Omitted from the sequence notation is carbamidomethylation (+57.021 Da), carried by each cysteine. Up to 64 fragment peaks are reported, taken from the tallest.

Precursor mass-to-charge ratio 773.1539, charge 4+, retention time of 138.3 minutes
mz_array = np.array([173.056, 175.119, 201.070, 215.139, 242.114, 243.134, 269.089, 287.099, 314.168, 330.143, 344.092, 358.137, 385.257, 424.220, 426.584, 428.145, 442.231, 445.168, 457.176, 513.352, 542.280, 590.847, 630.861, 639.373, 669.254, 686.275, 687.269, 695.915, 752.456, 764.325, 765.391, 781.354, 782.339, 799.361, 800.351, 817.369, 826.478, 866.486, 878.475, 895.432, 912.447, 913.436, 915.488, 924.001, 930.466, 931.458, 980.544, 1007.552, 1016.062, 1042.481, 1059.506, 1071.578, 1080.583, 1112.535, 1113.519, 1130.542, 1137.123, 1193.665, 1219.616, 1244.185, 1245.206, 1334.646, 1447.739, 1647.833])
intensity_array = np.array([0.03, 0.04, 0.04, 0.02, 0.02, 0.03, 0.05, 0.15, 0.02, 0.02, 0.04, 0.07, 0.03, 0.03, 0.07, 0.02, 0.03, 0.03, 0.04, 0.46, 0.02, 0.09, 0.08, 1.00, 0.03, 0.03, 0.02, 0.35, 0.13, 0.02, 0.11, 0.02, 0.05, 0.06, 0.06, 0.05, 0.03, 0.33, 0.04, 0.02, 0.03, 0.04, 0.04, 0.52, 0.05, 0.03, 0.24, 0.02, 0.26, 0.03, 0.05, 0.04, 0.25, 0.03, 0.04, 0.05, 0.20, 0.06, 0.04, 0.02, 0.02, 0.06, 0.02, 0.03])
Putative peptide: unassigned

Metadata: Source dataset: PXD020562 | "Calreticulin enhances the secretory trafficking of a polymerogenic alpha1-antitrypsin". Taxonomy: Homo sapiens. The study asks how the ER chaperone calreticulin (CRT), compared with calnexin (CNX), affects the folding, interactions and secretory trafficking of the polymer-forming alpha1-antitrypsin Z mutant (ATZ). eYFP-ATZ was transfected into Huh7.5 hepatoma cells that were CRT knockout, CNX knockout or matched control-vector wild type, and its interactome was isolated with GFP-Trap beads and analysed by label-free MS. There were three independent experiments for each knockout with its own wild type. Recorded for this sample: strain: Huh7.5; material: hepatoma cells; treatment: transfected with eYFP-ATZ; extract: GFP-Trap pull-down of eYFP-ATZ. Cleaved with trypsin. Fragmented using HCD.